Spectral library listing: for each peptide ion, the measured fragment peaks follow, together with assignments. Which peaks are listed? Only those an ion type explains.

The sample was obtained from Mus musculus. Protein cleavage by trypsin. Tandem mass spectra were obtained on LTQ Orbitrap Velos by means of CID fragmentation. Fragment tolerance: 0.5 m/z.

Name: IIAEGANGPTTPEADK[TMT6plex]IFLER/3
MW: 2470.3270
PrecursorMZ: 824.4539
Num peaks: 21
298.1 2 b3
427.2 6 b4
555.4 6 b6
564.2 4 y4
652.3 8 b7-17
669.3 7 b7
708.3 4 b8-18
709.3 4 b8-17
723.9 22 y10^2+
725.8 21 y18^3+
749.4 68 y19^3+
787.1 9 y20^3+
873.7 65 y13^2+
902.2 100 y14^2+
954.7 3 b17^2+
959.2 71 y15^2+
994.7 22 y16^2+
1007.5 3 b11-18
1023.3 68 y17^2+
1088.0 28 y18^2+
1123.4 62 y19^2+
Confidence: 99%

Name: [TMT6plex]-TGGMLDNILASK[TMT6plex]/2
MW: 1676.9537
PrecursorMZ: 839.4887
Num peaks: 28
376.4 18 y1
463.3 31 y2
534.3 30 y3
548.3 10 a4
576.3 13 b4
647.5 37 y4
648.6 7 y4 13C
689.3 13 b5
760.6 15 y5
761.8 8 y5 13C
804.4 100 b6
805.4 14 b6 13C
830.6 59 precursor-18^2+
874.5 89 y6
875.5 14 y6 13C
918.5 21 b7
919.5 9 b7 13C
989.5 17 y7
1003.5 8 a8
1031.5 27 b8
1032.5 7 b8 13C
1102.6 14 y8
1144.6 28 b9
1145.6 8 b9 13C
1215.6 31 b10
1290.7 10 y10
1302.6 13 b11
1347.7 16 y11
Confidence: 99%

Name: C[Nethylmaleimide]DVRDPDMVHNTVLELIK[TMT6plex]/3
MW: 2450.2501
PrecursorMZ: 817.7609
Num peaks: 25
376.3 35 y1
489.4 38 y2
602.5 29 y3
647.4 12 b10^2+
648.6 14 y9^2+
703.5 27 y16^3+
714.3 19 b5
715.3 7 b5 13C
731.4 33 y4
745.9 21 b12-18^2+
754.8 31 b12^2+
763.5 7 y11^2+
804.4 24 b13^2+
844.6 47 y5
845.5 12 y5 13C
860.8 48 b14^2+
869.5 20 y13^2+
925.4 57 b15^2+
943.6 15 y6
973.0 8 b16-18^2+
982.0 100 b16^2+
1038.6 55 b17^2+
1044.6 10 y7
1156.5 21 b9
1158.6 14 y8
Confidence: 99%

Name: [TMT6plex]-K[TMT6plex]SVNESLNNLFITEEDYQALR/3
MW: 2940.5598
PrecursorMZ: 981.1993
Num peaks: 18
650.3 15 y5
666.1 26 b8^2+
722.9 80 b9^2+
765.6 80 y6
770.6 13 b10-18^2+
779.3 55 b10^2+
853.0 100 b11^2+
894.5 21 y7
909.4 51 b12^2+
960.1 28 b13^2+
1023.4 33 y8
1024.3 15 y8 13C
1124.4 58 y9
1125.4 27 y9 13C
1146.9 17 b16^2+
1237.6 46 y10
1238.6 14 y10 13C
1384.5 62 y11 or b20^2+
Confidence: 99%